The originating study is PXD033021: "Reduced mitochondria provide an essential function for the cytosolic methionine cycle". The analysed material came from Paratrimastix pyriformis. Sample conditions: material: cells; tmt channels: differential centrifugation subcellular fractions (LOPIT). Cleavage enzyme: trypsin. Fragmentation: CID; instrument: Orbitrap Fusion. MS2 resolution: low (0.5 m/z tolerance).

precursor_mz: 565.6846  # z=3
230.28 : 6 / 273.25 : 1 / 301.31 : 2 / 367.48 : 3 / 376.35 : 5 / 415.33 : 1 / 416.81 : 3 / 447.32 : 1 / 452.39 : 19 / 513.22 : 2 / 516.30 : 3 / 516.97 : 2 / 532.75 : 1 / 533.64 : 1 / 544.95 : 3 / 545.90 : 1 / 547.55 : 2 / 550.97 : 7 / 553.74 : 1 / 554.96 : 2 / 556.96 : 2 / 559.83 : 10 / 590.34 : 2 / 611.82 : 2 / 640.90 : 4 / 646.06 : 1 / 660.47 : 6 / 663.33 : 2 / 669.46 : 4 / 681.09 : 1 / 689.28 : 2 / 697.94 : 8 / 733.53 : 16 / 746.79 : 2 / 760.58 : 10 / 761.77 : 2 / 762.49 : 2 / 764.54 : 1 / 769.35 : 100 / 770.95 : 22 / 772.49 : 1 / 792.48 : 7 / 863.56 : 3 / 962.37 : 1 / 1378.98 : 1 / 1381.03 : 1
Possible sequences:
  [+229.1629]-ANTFEAVK[+229.1629]K[+229.1629] [secure]
Formula: C69[13C]12H134N15[15N]3O20 | Error: -0.9 ppm | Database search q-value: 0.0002 | Measured neutral mass: 1694.032 Da | Stretches of unproven order: none
Peak labels:
230.28 : 6 (none) / 273.25 : 1 (none) / 301.31 : 2 (b(1)) / 367.48 : 3 (y(2)++) / 376.35 : 5 (y(1)) / 415.33 : 1 (b(2)) / 416.81 : 3 (y(3)++) / 447.32 : 1 (none) / 452.39 : 19 (y(4)++) / 513.22 : 2 (none) / 516.30 : 3 (b(3)) / 516.97 : 2 (none) / 532.75 : 1 (none) / 533.64 : 1 (none) / 544.95 : 3 (none) / 545.90 : 1 (none) / 547.55 : 2 (none) / 550.97 : 7 (none) / 553.74 : 1 (none) / 554.96 : 2 (none) / 556.96 : 2 (none) / 559.83 : 10 (precursor-H2O+++) / 590.34 : 2 (y(6)++) / 611.82 : 2 (none) / 640.90 : 4 (y(7)++) / 646.06 : 1 (none) / 660.47 : 6 (b(8)++) / 663.33 : 2 (b(4)) / 669.46 : 4 (none) / 681.09 : 1 (none) / 689.28 : 2 (none) / 697.94 : 8 (y(8)++) / 733.53 : 16 (y(2)) / 746.79 : 2 (none) / 760.58 : 10 (none) / 761.77 : 2 (none) / 762.49 : 2 (none) / 764.54 : 1 (none) / 769.35 : 100 (none) / 770.95 : 22 (none) / 772.49 : 1 (none) / 792.48 : 7 (b(5)) / 863.56 : 3 (b(6)) / 962.37 : 1 (none) / 1378.98 : 1 (none) / 1381.03 : 1 (none)